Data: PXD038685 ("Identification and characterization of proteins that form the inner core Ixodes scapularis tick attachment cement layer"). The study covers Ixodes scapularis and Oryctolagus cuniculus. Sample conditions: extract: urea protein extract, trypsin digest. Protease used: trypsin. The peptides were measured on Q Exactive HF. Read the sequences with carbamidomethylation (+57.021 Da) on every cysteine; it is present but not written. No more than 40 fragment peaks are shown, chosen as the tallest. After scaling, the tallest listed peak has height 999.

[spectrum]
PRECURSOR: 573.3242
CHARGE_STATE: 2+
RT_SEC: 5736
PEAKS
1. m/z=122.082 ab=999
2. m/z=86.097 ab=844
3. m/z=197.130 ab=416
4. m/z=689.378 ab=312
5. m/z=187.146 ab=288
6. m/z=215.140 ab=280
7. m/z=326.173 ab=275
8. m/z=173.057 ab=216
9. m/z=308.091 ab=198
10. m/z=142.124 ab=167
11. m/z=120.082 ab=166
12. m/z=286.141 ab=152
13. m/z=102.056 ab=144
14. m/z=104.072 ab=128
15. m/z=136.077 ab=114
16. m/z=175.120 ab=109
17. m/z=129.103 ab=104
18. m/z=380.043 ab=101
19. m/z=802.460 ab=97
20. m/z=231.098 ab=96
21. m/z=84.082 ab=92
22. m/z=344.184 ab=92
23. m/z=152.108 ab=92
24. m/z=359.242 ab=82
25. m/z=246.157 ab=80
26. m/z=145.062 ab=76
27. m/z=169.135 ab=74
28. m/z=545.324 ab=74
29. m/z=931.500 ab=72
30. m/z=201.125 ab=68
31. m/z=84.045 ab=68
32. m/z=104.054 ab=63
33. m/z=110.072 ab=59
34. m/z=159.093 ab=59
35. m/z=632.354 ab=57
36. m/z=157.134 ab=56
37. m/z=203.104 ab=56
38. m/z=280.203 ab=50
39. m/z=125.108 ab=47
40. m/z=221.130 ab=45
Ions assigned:
m/z 84.045: imm. E-H2O
m/z 86.097: imm. L/I
m/z 102.056: imm. E
m/z 145.062: GS internal
m/z 159.093: imm. W
m/z 175.120: y1
m/z 187.146: a2
m/z 197.130: b2-H2O
m/z 203.104: TE-CO internal
m/z 215.140: b2
m/z 231.098: TE internal
m/z 246.157: y2
m/z 326.173: b3-H2O
m/z 344.184: b3
m/z 359.242: y3
m/z 545.324: y4
m/z 632.354: y5
m/z 689.378: y6
m/z 802.460: y7
m/z 931.500: y8
Candidates:
1. LTEIGSWLAR (prob. 99%)
Elemental formula: C52H84N14O15
Monoisotopic mass: 1144.6241 Da
Mass error: +8.5 ppm
Explained intensity: 54%
Bond coverage: 8 of 9
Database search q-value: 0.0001
Protein: ATP synthase F chain (8023162, Q4PM56)
Residues whose order the peaks leave open: L1-T2